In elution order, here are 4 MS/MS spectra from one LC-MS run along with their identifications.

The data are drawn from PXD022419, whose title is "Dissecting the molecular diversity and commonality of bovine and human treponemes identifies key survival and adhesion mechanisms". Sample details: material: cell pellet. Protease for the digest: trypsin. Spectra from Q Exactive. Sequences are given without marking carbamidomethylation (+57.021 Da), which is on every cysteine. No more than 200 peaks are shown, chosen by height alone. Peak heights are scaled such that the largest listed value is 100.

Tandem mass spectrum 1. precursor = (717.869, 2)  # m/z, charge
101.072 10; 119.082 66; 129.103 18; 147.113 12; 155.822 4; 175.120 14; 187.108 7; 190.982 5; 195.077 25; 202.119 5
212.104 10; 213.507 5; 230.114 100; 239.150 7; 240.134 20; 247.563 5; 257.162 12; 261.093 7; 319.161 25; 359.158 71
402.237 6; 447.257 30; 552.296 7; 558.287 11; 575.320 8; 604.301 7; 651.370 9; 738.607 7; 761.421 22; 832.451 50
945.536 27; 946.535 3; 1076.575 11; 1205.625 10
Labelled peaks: imm Q = 101.07; y1-H2O = 129.10; y1 = 147.11; int SV = 187.11; a2 = 202.12; b2-H2O = 212.10; b2 = 230.11; int QK = 257.16; int EM = 261.09; y3 = 319.16; b3 = 359.16; y4 = 447.26; y5-NH3 = 558.29; y5 = 575.32; y7 = 761.42; y8 = 832.45; y9 = 945.54; y9 isotope = 946.54; y10 = 1076.58; y11 = 1205.63
First choice: TQEMIASVQKGDK
Chance of being right: 99%
Alternative assignments: none in contention
Order not fixed by the main ion series: T1-Q2, S7-V8, G11-D12

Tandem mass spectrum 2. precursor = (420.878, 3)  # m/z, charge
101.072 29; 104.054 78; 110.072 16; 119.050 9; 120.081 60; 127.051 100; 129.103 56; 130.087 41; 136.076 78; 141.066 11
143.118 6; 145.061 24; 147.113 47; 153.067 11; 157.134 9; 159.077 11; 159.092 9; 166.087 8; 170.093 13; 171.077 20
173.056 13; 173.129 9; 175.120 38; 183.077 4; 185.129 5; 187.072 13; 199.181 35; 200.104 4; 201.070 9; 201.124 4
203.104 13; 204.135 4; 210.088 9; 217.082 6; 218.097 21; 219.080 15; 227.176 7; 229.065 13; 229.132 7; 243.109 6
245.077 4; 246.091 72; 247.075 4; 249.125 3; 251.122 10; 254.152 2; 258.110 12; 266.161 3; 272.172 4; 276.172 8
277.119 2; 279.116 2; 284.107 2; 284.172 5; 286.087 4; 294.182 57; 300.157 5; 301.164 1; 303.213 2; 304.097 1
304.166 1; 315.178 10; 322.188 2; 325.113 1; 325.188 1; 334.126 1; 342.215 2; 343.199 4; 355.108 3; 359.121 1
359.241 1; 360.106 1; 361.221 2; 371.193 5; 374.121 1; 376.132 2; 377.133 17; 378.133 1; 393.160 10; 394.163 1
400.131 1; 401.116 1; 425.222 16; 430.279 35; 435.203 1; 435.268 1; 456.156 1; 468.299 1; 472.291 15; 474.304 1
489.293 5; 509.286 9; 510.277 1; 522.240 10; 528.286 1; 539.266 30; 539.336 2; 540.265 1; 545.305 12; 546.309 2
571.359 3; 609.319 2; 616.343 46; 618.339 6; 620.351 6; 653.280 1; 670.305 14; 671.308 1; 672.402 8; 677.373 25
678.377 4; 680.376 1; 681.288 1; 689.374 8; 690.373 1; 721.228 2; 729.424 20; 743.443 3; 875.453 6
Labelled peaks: imm Q = 101.07; a2 = 159.08; imm W = 159.09; y1 = 175.12; b2 = 187.07; b3 = 258.11; y2 = 303.21; y3 = 489.29; y4 = 618.34; y5 = 689.37; y5 isotope = 690.37; y6 = 875.45
First choice: GEAQWAEWKR
Chance of being right: 90%
Alternative assignments: none in contention
Order not fixed by the main ion series: G1-E2
Apparently also in the isolation window: GDMNMFK (2+), giving y1 = 147.11; b2 = 173.06; y2 = 294.18; b3 = 304.10; y3 = 425.22; y4 = 539.27; y5 = 670.31

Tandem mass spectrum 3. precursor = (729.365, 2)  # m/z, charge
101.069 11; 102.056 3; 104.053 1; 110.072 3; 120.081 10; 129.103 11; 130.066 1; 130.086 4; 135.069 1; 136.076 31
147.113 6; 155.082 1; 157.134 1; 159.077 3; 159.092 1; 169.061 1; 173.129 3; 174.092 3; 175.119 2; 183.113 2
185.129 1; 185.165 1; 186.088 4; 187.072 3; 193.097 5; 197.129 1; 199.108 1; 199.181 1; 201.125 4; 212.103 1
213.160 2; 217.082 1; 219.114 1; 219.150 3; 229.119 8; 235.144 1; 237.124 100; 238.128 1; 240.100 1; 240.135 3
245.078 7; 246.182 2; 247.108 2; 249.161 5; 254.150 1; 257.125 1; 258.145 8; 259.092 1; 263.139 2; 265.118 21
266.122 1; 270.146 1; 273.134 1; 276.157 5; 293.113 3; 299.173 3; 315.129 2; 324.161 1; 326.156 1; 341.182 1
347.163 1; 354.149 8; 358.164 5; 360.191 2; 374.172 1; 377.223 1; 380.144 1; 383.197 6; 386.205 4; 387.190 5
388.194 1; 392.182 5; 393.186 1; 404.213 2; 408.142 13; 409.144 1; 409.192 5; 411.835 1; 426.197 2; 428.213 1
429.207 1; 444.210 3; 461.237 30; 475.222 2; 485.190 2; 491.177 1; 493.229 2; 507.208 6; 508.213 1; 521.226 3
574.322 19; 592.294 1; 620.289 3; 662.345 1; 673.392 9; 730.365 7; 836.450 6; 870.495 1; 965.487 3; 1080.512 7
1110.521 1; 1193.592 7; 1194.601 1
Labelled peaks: imm Q = 101.07; imm E = 102.06; y1-H2O = 129.10; y1-NH3 = 130.09; imm Y = 136.08; y1 = 147.11; int VI-CO = 185.17; int GQ = 186.09; int LD-CO = 201.13; int VI = 213.16; int DE-CO = 217.08; int LD = 229.12; int YV-CO = 235.14; a2 = 237.12; a2 isotope = 238.13; int DE = 245.08; b2-H2O = 247.11; y2-H2O = 258.15; int YV = 263.14; b2 = 265.12; b2 isotope = 266.12; y2 = 276.16; int EY = 293.11; int IGQ = 299.17; int GQE = 315.13; b3-H2O = 360.19; y3-H2O = 386.21; y3-NH3 = 387.19; y3-NH3 isotope = 388.19; int YLD = 392.18; int YLD isotope = 393.19; y3 = 404.21; int DEY = 408.14; int DEY isotope = 409.14; int IGQE = 428.21; y4-NH3 = 444.21; y4 = 461.24; b4-H2O = 475.22; b4 = 493.23; int DEYV = 507.21; int DEYV isotope = 508.21; int YLDE = 521.23; y5 = 574.32; y6 = 673.39; y7 = 836.45; y8 = 965.49; y9 = 1080.51; y10 = 1193.59; y10 isotope = 1194.60
First choice: TYLDEYVIGQEK
Chance of being right: 99%
Alternative assignments: none in contention
Order not fixed by the main ion series: T1-Y2

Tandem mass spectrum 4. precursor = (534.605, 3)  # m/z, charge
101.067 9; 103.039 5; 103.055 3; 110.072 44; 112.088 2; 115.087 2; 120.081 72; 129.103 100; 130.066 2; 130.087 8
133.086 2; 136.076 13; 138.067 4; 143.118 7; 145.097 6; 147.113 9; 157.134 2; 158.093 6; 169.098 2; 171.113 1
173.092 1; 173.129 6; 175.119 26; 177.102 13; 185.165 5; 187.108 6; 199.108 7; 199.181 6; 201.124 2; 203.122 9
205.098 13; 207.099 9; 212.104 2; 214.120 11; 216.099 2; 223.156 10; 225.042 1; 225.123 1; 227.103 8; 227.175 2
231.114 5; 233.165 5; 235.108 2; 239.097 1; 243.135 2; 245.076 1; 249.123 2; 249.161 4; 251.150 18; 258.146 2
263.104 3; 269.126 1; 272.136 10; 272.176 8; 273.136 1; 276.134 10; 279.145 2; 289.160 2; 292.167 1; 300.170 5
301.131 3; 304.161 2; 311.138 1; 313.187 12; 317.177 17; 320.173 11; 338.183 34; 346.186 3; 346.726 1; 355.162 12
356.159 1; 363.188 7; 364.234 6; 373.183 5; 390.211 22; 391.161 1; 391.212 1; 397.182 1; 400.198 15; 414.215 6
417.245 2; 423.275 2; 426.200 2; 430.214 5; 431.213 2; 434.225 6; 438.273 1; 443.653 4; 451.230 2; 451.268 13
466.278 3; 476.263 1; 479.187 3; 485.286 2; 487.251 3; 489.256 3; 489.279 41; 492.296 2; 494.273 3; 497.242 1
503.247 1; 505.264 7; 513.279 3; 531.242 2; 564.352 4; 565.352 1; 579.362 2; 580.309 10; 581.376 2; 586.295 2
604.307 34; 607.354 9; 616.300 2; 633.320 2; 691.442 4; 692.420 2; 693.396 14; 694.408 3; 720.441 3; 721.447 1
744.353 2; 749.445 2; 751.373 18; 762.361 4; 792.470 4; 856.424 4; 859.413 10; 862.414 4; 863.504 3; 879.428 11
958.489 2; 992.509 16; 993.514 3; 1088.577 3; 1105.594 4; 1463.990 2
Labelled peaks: y1-H2O = 129.10; y2-NH3 2+ = 130.07; y1-NH3 = 130.09; y1 = 147.11; y3-H2O 2+ = 173.09; b2 = 214.12; y2-H2O = 258.15; y3 = 363.19; b3 = 400.20; y8 2+ = 430.21; y4 = 434.23; a4 = 485.29; y5-H2O = 487.25; y5 = 505.26; b4 = 513.28; y6-NH3 = 616.30; y6 = 633.32; y7-H2O = 744.35; y7 = 762.36; y8 = 859.41; y9 = 958.49
First choice: VNWIMVPEQAASEK
Chance of being right: 90%
Alternative assignments: none in contention
Order not fixed by the main ion series: V1-N2, S12-E13
Apparently also in the isolation window: GVSLHLLQFDVTNR (3+), giving y1 = 175.12; y2 = 289.16; y3 = 390.21; y4 = 489.28; b5 = 494.27; y5 = 604.31; b6 = 607.35; b7 = 720.44; y6 = 751.37; y7 = 879.43; y9 = 1105.59